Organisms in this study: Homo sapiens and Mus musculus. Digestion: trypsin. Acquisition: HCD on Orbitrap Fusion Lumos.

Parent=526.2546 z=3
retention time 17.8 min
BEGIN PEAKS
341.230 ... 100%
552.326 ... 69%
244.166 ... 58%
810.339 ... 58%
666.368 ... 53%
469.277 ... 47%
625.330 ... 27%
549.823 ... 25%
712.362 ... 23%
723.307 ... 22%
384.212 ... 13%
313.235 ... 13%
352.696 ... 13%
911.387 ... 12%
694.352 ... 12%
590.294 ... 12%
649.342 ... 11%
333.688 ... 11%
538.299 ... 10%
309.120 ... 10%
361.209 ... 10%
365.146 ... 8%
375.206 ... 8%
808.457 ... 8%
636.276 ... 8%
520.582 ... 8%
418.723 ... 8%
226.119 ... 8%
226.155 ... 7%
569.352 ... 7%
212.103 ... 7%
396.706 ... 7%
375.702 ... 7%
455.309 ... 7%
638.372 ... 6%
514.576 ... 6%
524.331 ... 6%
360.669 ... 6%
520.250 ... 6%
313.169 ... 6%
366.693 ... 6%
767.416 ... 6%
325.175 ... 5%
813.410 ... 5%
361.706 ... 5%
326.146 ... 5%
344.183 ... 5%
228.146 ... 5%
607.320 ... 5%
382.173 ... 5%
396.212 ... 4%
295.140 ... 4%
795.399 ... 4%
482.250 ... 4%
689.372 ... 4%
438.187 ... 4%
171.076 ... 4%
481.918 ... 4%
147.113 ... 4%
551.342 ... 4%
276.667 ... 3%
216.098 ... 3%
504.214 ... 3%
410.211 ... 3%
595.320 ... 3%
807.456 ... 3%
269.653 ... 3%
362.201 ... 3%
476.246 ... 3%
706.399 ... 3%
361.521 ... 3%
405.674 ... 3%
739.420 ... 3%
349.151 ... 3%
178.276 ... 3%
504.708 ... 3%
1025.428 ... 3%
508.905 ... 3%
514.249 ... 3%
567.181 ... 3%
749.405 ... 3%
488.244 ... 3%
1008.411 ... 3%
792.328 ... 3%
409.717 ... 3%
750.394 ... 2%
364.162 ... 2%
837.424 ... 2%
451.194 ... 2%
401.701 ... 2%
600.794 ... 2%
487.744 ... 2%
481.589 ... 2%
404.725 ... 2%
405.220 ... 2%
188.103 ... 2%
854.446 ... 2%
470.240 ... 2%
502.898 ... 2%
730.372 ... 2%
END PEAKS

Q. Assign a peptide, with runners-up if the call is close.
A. RALPNNTSSS(+79.97)PQPK
Match probability: 0.99

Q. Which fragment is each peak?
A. 147.113 (y1), 244.166 (y2), 469.277 (y4), 636.276 (y5), 723.307 (y6), 810.339 (y7), 405.674 (y7++), 911.387 (y8), 1025.428 (y9), 228.146 (b2), 341.230 (b3), 552.326 (b5), 276.667 (b5++), 666.368 (b6), 333.688 (b6++), 767.416 (b7), 384.212 (b7++), 854.446 (b8), 226.155 (y2-H2O), 538.299 (y5-H3PO4), 269.653 (y5-H3PO4++), 625.330 (y6-H3PO4), 313.169 (y6-H3PO4++), 712.362 (y7-H3PO4), 792.328 (y7-H2O), 813.410 (y8-H3PO4), 1008.411 (y9-NH3), 504.214 (y9-H2O++), 504.708 (y9-NH3++), 649.342 (b6-NH3), 325.175 (b6-NH3++), 749.405 (b7-H2O), 750.394 (b7-NH3), 375.206 (b7-H2O++), 375.702 (b7-NH3++), 837.424 (b8-NH3), 418.723 (b8-H2O++), 313.235 (a3), 524.331 (a5), 638.372 (a6), 739.420 (a7), 520.250 (precursor-H2O+++), 520.582 (precursor-NH3+++), 188.103 (internal NT-CO), 212.103 (internal PN), 216.098 (internal NT), 226.119 (internal PQ), 326.146 (internal PNN)

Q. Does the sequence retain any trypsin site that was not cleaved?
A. Missed sites: 1, after R1.

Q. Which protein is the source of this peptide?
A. Cellular tumor antigen p53 (TP53, P04637, Homo sapiens), residues 306 to 319.